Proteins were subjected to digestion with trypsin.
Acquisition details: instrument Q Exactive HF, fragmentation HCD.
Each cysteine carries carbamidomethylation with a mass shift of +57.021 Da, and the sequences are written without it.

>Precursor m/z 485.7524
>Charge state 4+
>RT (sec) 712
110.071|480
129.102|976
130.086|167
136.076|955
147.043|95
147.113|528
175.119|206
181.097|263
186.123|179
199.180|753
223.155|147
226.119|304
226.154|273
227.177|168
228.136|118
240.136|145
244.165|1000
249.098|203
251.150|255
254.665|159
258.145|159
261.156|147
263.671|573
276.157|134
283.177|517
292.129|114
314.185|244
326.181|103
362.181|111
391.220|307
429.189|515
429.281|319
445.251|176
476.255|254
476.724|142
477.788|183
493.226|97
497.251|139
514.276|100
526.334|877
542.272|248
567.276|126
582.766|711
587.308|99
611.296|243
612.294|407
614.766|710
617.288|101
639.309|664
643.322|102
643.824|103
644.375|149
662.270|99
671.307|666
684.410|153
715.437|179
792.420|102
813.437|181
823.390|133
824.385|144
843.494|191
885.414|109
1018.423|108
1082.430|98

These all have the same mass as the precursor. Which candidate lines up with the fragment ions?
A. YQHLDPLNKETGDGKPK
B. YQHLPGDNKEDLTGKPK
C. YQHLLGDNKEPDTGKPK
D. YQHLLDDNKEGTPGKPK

Candidate D, YQHLLDDNKEGTPGKPK. The b and y ion matches total 6 for A, 6 for B, 7 for C and 12 for D.

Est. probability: 0.99
Fragment annotation:
  244.165 y2
  129.102 y1-H2O
  136.076 immonium Y
  526.334 y5
  263.671 y5++
  147.113 y1
  283.177 internal PGK
  429.189 b3
  110.071 immonium H
  429.281 y4
  226.154 y2-H2O
  542.272 b4
  813.437 y8
  130.086 y1-NH3
  684.410 y7
  292.129 b2
  885.414 b7
  643.824 y12++ isotope
  643.322 y12++
  514.276 a4